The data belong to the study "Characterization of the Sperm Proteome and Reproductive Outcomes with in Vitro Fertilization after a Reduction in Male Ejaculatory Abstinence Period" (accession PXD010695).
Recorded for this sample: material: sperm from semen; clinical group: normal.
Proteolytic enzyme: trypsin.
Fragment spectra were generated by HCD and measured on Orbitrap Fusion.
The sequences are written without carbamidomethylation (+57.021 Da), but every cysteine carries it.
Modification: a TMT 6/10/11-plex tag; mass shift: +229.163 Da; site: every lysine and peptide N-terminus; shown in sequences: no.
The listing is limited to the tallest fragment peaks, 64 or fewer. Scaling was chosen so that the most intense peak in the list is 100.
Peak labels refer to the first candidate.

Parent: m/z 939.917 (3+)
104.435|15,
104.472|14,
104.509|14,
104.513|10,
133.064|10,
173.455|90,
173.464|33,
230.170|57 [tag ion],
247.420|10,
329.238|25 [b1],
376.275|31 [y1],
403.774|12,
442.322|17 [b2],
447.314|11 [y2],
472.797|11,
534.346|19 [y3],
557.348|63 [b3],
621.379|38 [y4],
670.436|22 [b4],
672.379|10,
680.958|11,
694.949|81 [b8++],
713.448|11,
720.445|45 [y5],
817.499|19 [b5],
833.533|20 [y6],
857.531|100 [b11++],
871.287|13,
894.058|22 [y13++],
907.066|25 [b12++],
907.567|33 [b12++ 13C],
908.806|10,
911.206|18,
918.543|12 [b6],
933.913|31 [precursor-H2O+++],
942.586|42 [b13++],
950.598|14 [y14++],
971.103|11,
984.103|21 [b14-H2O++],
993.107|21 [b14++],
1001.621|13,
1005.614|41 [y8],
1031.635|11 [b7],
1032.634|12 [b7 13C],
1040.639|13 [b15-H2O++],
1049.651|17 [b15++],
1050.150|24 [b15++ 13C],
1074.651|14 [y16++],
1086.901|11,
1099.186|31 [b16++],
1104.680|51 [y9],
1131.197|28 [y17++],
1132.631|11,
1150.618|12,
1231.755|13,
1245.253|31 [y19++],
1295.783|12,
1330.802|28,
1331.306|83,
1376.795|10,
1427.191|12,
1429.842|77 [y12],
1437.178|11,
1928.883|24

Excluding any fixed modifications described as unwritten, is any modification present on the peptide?
No modifications to list.

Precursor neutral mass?
Mass (neutral) 2816.729 Da, computed as (m/z − 1.00728) × 3.

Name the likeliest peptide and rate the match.
VIDLFTIKPLDVATIVSSAK (confident, 99%)